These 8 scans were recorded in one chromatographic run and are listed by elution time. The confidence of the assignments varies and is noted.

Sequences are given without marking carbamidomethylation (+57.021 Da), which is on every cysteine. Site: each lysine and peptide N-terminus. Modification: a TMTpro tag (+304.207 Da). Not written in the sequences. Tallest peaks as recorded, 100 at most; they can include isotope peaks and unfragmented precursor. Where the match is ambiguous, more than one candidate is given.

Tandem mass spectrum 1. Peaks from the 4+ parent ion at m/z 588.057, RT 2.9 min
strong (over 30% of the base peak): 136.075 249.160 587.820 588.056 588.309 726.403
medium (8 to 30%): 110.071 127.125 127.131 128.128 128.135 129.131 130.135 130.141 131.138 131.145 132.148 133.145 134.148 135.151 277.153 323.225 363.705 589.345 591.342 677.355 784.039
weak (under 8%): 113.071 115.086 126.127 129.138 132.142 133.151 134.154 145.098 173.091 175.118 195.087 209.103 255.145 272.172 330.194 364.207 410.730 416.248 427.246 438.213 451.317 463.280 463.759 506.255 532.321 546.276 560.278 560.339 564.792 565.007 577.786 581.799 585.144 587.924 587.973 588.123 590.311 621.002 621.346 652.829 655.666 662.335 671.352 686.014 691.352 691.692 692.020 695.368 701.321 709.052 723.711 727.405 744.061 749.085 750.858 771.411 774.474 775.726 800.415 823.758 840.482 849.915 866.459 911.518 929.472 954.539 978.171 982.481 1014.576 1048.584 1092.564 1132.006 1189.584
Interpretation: no peptide assigned
Measured neutral mass: 2348.199 Da

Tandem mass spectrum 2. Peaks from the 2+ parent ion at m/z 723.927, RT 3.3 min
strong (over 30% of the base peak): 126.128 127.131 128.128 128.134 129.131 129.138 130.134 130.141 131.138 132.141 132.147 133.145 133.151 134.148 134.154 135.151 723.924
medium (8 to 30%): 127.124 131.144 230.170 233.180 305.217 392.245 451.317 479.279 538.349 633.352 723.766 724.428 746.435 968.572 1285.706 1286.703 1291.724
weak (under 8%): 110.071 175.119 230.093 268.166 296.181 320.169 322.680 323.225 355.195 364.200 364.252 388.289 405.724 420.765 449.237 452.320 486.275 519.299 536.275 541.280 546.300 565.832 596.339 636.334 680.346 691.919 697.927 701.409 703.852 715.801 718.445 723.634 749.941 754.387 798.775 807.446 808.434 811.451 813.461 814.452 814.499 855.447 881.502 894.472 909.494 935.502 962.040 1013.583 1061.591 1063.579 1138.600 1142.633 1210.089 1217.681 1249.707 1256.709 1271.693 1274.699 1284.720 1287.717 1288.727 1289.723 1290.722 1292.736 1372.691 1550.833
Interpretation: SSPGLYSK
Conf.: 0.99
Measured neutral mass: 1445.839 Da
Annotated peaks:
mz,ion
126.128,reporter
127.124,reporter
127.131,reporter
128.128,reporter
128.134,reporter
129.131,reporter
129.138,reporter
130.134,reporter
130.141,reporter
131.138,reporter
131.144,reporter
132.141,reporter
132.147,reporter
133.145,reporter
133.151,reporter
134.148,reporter
134.154,reporter
135.151,reporter
268.166,int PGL
355.195,int SPGL
364.252,a1
392.245,b1
451.317,y1
452.320,y1 isotope
479.279,b2
519.299,y7-H2O++
538.349,y2
633.352,b4
701.409,y3
723.924,parent++
724.428,parent++ isotope
746.435,b5
814.499,y4
881.502,a6
909.494,b6
968.572,y6

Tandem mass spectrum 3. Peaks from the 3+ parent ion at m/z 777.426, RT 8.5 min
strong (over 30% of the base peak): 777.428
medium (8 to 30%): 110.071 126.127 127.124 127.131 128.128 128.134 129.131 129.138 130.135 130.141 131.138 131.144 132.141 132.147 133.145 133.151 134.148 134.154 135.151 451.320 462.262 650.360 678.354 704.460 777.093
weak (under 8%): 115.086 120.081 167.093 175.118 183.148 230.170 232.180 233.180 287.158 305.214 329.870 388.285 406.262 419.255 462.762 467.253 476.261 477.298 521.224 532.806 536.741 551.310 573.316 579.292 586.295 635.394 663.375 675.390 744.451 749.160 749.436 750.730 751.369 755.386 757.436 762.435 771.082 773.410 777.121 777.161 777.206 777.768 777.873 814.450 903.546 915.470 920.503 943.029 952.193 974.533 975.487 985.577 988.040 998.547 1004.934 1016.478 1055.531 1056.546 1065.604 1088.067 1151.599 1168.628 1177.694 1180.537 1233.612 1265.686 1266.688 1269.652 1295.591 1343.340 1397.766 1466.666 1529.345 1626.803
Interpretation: MHLAGHLPLGPQLEQLDR selected as M+1
Conf.: 0.99
Measured neutral mass: 2329.256 Da (M+1 peak)
Annotated peaks:
mz,ion
110.071,immonium H
126.127,reporter
127.124,reporter
127.131,reporter
128.128,reporter
128.134,reporter
129.131,reporter
129.138,reporter
130.135,reporter
130.141,reporter
131.138,reporter
131.144,reporter
132.141,reporter
132.147,reporter
133.145,reporter
133.151,reporter
134.148,reporter
134.154,reporter
135.151,reporter
175.118,y1
287.158,b2++
305.214,intact tag
467.253,b6-H2O++
476.261,b6++
532.806,b7++
573.316,b2
757.436,b4
771.082,parent-H2O+++
773.410,y6
777.093,parent+++
814.450,b5
1055.531,y9
1151.599,y10-NH3
1168.628,y10
1265.686,y11
1266.688,y11 isotope

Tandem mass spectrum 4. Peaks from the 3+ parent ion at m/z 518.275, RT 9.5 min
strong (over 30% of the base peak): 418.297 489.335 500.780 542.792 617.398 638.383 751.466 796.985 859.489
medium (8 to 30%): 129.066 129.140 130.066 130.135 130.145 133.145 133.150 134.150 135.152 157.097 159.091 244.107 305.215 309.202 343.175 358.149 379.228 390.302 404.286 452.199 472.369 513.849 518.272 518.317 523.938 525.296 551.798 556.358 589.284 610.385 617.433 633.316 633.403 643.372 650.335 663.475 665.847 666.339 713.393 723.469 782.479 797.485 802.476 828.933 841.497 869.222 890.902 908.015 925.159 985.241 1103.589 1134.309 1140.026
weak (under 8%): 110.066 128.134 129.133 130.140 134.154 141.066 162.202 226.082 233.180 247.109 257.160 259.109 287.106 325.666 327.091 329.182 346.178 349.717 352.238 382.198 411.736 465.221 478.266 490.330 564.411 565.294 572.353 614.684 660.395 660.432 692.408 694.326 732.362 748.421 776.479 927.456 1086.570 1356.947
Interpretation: LAQANGWGVM[+15.9949]VS
Conf.: 0.99
Measured neutral mass: 1551.803 Da
Annotated peaks:
mz,ion
128.134,reporter
129.133,reporter
129.140,reporter
130.135,reporter
130.140,reporter
130.145,reporter
133.145,reporter
133.150,reporter
134.150,reporter
134.154,reporter
135.152,reporter
159.091,immonium W
305.215,intact tag
343.175,int WGV
346.178,int VM[+15.9949]V
358.149,int NGW
390.302,a1
418.297,b1
489.335,b2
518.272,parent+++
617.398,b3
694.326,y6
802.476,b5
841.497,b6-H2O
859.489,b6

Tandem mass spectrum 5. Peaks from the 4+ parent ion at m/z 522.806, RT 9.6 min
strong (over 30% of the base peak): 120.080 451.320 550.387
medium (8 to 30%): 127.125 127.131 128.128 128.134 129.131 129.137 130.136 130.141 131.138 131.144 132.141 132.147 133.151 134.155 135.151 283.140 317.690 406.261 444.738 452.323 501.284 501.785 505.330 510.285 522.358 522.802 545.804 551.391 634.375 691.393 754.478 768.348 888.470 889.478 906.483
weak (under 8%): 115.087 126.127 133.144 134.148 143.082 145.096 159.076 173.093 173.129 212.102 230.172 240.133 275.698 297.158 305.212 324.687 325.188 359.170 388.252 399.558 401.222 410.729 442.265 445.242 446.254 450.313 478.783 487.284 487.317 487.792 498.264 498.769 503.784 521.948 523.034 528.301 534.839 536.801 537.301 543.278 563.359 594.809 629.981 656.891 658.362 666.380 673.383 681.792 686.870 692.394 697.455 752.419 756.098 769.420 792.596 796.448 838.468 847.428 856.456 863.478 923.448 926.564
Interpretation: TVEGAGSIAAATGFVK selected as M+1
Conf.: 0.99
Measured neutral mass: 2087.195 Da (M+1 peak)
Annotated peaks:
mz,ion
115.087,int AA-CO
120.080,immonium F
126.127,reporter
127.125,reporter
127.131,reporter
128.128,reporter
128.134,reporter
129.131,reporter
129.137,reporter
130.136,reporter
130.141,reporter
131.138,reporter
131.144,reporter
132.141,reporter
132.147,reporter
133.144,reporter
133.151,reporter
134.148,reporter
134.155,reporter
135.151,reporter
143.082,int AA
145.096,int AT-CO
159.076,int TG
173.093,int AT
275.698,y2++
305.212,intact tag
406.261,b1
451.320,y1
452.323,y1 isotope
487.317,b2-H2O
505.330,b2
550.387,y2
551.391,y2 isotope
634.375,b3
673.383,b4-H2O
691.393,b4
692.394,b4 isotope
697.455,y3
754.478,y4
888.470,b7-H2O
889.478,b7-H2O isotope
906.483,b7
926.564,y6

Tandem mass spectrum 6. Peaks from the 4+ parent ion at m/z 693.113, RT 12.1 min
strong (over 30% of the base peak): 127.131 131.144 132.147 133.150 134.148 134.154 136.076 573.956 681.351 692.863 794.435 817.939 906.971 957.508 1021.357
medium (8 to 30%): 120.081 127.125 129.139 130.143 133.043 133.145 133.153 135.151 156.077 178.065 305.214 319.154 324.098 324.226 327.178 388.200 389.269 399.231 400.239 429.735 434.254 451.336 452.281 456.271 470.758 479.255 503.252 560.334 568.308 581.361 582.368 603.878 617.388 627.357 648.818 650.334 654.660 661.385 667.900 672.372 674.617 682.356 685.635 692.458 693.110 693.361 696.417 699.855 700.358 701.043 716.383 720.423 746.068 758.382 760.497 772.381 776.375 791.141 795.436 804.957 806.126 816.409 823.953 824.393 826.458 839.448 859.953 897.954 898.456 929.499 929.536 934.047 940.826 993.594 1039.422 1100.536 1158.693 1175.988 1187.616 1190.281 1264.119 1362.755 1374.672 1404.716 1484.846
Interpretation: FDNLYCCRESILDGLKR selected as M+2
Conf.: 0.60
Measured neutral mass: 2768.423 Da (M+2 peak)
Annotated peaks:
mz,ion
120.081,immonium F
127.125,reporter
127.131,reporter
129.139,reporter
130.143,reporter
131.144,reporter
132.147,reporter
133.043,immonium C(cam)
133.145,reporter
133.150,reporter
133.153,reporter
134.148,reporter
134.154,reporter
135.151,reporter
136.076,immonium Y
305.214,intact tag
389.269,y4++
452.281,b1
667.900,y9++
681.351,b3
682.356,b3 isotope
760.497,y4-NH3
794.435,b4
795.436,b4 isotope

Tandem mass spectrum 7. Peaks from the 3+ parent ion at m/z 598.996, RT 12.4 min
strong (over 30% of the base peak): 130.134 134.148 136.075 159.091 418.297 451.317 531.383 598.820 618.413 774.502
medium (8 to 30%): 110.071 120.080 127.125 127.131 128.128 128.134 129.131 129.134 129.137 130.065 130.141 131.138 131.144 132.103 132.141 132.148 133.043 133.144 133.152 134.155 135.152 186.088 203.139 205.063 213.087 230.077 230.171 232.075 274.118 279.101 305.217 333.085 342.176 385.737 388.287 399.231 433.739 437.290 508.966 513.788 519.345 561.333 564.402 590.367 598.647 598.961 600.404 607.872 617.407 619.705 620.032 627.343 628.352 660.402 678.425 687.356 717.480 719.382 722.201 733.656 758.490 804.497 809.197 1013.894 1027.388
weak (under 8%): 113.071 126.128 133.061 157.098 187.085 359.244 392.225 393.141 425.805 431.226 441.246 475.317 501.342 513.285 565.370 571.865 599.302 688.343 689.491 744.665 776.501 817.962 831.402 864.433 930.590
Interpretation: ITVVGVGQVGM[+15.9949]ACAI
Conf.: 0.99
Measured neutral mass: 1793.966 Da
Annotated peaks:
mz,ion
126.128,reporter
127.125,reporter
127.131,reporter
128.128,reporter
128.134,reporter
129.131,reporter
129.134,reporter
129.137,reporter
130.134,reporter
130.141,reporter
131.138,reporter
131.144,reporter
132.141,reporter
132.148,reporter
133.043,immonium C(cam)
133.144,reporter
133.152,reporter
134.148,reporter
134.155,reporter
135.152,reporter
203.139,y2
342.176,int GVGQ
418.297,b1
519.345,b2
618.413,b3
689.491,a4
717.480,b4
774.502,b5
930.590,b7

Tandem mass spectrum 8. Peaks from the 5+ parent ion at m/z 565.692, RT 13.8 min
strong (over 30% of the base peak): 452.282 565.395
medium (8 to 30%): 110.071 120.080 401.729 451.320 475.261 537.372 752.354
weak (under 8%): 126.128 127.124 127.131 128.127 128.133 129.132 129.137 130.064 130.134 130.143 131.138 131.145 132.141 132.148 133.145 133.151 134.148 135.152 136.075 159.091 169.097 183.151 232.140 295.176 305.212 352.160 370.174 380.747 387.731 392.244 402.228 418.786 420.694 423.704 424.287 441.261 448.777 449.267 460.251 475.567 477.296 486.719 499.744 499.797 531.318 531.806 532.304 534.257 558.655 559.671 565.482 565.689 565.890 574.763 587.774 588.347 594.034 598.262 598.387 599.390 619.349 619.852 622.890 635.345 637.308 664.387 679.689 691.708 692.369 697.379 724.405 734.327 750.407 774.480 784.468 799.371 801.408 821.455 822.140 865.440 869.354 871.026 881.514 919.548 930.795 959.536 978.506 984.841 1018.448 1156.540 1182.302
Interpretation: VNFHFILFNN[+0.9840]VDGHLYELDGR
Conf.: 0.50
Alternatives: VNFHFILFN[+0.9840]NVDGHLYELDGR [0.35]
Measured neutral mass: 2823.424 Da
Annotated peaks (first sequence):
mz,ion
110.071,immonium H
120.080,immonium F
126.128,reporter
127.124,reporter
127.131,reporter
128.127,reporter
128.133,reporter
129.132,reporter
129.137,reporter
130.134,reporter
130.143,reporter
131.138,reporter
131.145,reporter
132.141,reporter
132.148,reporter
133.145,reporter
133.151,reporter
134.148,reporter
135.152,reporter
136.075,immonium Y
232.140,y2
305.212,intact tag
401.729,b4++
402.228,b4++ isotope
460.251,y4
475.261,b5++
531.806,b6++
532.304,b6++ isotope
565.689,parent^5
565.890,parent^5 isotope
587.774,y10++
588.347,b7++
637.308,y11++
691.708,b15+++
752.354,y6
865.440,y7
1156.540,y10-H2O

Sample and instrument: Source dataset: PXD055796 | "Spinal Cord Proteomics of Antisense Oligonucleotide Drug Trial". Sample organism: Homo sapiens. Sample conditions: run type: fraction series; material: spinal cord tissue; extract: high-pH reversed-phase peptide fraction; fraction: 06. Digestion was done with trypsin. MS2 spectra: HCD, acquired on Orbitrap Astral.